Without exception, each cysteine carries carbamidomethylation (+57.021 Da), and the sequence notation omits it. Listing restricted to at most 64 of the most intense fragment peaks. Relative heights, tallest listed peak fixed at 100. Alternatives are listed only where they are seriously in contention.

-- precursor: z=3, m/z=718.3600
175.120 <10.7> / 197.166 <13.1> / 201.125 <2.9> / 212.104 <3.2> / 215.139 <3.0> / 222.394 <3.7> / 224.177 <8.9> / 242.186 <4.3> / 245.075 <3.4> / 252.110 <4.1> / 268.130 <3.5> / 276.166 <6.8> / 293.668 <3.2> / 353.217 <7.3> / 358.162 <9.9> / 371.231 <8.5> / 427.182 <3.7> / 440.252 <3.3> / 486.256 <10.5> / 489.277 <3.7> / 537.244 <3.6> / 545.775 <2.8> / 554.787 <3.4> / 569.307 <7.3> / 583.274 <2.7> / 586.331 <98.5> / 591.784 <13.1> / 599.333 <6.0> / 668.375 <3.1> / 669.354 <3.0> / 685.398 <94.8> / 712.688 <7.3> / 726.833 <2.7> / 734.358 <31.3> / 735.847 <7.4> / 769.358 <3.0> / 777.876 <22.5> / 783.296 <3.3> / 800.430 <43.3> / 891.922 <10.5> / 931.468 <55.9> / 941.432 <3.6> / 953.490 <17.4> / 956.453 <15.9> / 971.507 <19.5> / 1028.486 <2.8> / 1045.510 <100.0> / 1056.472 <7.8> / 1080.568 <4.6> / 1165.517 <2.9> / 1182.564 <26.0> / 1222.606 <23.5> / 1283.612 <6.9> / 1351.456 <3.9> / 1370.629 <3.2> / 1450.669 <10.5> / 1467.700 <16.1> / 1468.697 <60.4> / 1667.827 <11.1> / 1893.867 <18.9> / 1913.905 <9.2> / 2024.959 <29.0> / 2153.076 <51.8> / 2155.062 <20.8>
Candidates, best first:
1. KLEDLSPSTHNMDVPNVTR | 0.99
Modified residues: none
Molecular formula: C90H149N27O32S
Monoisotopic mass: 2152.0583 Da
Precursor error: -0.0 ppm
Explained intensity: 90%
Bonds covered: 17 of 18
Protein match: Eukaryotic translation initiation factor 5A (BJF96_g2494, A0A2J8CAU8)
Order not fixed by the main ion series: N16-V17
Assigned peaks: 175.120: y1, 201.125: internal LS, 212.104: internal PN, 224.177: b2-H2O, 242.186: b2, 245.075: internal ED, 252.110: internal HN, 276.166: y2, 293.668: y5^2, 353.217: b3-H2O, 358.162: internal LED, 371.231: b3, 486.256: b4, 489.277: y4, 537.244: internal PSTHN, 545.775: b10-H2O^2, 554.787: b10^2, 569.307: y5-NH3, 583.274: y10-NH3^2, 586.331: y5, 591.784: y10^2, 599.333: b5, 668.375: y6-NH3, 669.354: b6-NH3, 685.398: y6, 712.688: precursor-NH3^3, 734.358: y13^2, 769.358: y14-NH3^2, 777.876: y14^2, 800.430: y7, 891.922: y16^2, 931.468: y8, 953.490: b9-H2O, 956.453: y17^2, 971.507: b9, 1028.486: y9-NH3, 1045.510: y9, 1182.564: y10, 1222.606: b11, 1283.612: y11, 1370.629: y12, 1450.669: b13-H2O, 1467.700: y13, 1468.697: b13, 1667.827: y15, 1893.867: y17-H2O, 2024.959: y18, 2153.076: precursor

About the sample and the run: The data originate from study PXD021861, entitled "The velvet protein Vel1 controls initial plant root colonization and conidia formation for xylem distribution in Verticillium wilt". The sample originates from Verticillium dahliae JR2. The enzyme used for digestion was trypsin. Instrument = Q Exactive HF. Where isotope peaks gave a fragment's charge, it was converted to its singly charged m/z.